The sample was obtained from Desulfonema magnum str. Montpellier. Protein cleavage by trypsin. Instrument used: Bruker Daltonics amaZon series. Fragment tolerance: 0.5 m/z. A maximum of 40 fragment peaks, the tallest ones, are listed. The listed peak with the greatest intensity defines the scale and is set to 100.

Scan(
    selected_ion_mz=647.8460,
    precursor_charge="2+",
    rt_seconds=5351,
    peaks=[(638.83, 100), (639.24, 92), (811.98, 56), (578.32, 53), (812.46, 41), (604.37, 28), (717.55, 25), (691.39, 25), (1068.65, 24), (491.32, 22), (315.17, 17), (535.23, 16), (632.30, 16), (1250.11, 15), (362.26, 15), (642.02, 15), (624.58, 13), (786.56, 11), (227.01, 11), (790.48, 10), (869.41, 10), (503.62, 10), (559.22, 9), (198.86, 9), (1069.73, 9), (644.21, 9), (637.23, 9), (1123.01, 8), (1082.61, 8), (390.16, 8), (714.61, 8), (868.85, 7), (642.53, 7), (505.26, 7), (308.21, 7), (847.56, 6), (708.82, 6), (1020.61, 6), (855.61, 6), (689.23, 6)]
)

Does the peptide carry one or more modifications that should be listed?
No modification to report.

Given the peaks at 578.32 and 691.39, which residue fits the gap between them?
The observed gap, 113.07, agrees with the residue mass of leucine or isoleucine (L/I), 113.08.

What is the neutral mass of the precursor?
1293.677 Da. Working: subtract the proton mass 1.00728 from the m/z, then multiply by 2.

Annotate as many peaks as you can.
y4 = 491.32; y5 +S = 578.32; y6 +I = 691.39; y7 +V = 790.48; y9 +YD = 1068.65; b3 +ILY = 390.16; b4 +D = 505.26; b5 +V = 604.37; b6 +I = 717.55; b7-H2O = 786.56; y3 or a3 = 362.26; precursor-H2O(2+) = 638.83; y9 isotope = 1069.73

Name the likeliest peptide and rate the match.
1) ILYDVISENTK | high

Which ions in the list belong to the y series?
y4, y5, y6, y7 and y9.

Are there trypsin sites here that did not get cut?
No.

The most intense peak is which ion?
The m/z 638.83 peak is precursor-H2O(2+), meaning the whole peptide after loss of water.